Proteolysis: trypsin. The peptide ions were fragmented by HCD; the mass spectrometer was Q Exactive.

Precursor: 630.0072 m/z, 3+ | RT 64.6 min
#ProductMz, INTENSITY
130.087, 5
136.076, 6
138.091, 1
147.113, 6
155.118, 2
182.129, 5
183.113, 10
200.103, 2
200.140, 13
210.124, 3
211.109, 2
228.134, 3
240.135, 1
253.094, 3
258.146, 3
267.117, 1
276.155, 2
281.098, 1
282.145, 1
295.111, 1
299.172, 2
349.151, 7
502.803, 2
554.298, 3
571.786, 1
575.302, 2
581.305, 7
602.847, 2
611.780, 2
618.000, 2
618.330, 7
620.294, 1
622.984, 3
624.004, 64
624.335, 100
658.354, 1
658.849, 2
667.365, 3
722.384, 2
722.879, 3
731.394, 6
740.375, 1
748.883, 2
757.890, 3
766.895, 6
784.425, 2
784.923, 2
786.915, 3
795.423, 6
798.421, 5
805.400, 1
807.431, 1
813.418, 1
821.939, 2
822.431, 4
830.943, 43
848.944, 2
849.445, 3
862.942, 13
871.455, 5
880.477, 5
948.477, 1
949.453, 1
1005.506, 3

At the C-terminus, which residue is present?
Lysine, K.

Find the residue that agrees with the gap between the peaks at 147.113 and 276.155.
The peaks are 129.042 apart, matching glutamate (E) with residue mass 129.043.

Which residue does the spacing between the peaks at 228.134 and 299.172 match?
The gap is 71.038, which matches alanine (A), residue mass 71.037.

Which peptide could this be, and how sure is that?
1) QVAQQEAERARFVVEK - 0.99

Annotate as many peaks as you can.
y1+ 147.113; y2+ 276.155; y8++ 502.803; y10++ 602.847; y11++ 667.365; y12++ 731.394; y13++ 795.423; y14++ 830.943; y14+++ 554.298; y15++ 880.477; b2+ 228.134; b3+ 299.172; b15++ 871.455; y1-NH3+ 130.087; y2-H2O+ 258.146; y11-H2O++ 658.354; y11-NH3++ 658.849; y12-H2O++ 722.384; y12-NH3++ 722.879; y13-NH3++ 786.915; y14-H2O++ 821.939; y14-NH3++ 822.431; b2-H2O+ 210.124; b2-NH3+ 211.109; b3-NH3+ 282.145; b13-NH3++ 748.883; b14-NH3++ 798.421; b15-NH3++ 862.942; a2+ 200.140; precursor-H2O+++ 624.004; precursor-NH3+++ 624.335; int(AQ) 200.103